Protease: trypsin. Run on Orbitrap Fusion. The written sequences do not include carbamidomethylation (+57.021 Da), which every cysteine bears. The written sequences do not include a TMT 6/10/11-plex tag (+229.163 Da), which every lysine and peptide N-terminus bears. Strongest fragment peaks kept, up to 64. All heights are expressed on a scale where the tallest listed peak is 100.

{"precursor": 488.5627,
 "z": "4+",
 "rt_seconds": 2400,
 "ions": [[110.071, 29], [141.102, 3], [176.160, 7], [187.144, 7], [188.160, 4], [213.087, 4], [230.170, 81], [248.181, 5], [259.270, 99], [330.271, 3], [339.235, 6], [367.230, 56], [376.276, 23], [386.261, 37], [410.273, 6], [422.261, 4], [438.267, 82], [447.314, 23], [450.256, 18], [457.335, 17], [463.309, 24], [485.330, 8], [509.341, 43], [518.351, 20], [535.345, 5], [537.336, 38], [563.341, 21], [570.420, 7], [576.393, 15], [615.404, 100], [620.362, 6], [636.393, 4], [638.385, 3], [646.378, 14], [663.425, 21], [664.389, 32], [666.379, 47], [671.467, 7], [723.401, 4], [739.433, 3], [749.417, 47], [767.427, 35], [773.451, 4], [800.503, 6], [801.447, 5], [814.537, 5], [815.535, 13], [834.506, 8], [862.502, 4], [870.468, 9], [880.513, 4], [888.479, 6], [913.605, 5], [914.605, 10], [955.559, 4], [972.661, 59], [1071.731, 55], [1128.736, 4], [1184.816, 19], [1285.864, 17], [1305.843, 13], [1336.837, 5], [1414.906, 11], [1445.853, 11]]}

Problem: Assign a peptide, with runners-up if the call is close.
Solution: HAVETIVKPAAK (very strong, 99%)

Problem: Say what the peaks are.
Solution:
  376.28 y1
  447.31 y2
  518.35 y3
  615.40 y4
  972.66 y5
  1071.73 y6
  1184.82 y7
  1285.86 y8
  1414.91 y9
  367.23 b1
  438.27 b2
  537.34 b3
  666.38 b4
  767.43 b5
  880.51 b6
  1336.84 b8
  749.42 b5-H2O
  862.50 b6-H2O
  339.24 a1
  410.27 a2
  509.34 a3
  638.39 a4
  739.43 a5
  457.34 int(VK)
  570.42 int(IVK)
  671.47 int(TIVK)
  110.07 imm H
  230.17 cleaved tag

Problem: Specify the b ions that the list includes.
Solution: b1, b2, b3, b4, b5, b6 and b8.

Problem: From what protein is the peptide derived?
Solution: Phosphoribosylamine--glycine ligase (purD, P12039), residues 244 to 255.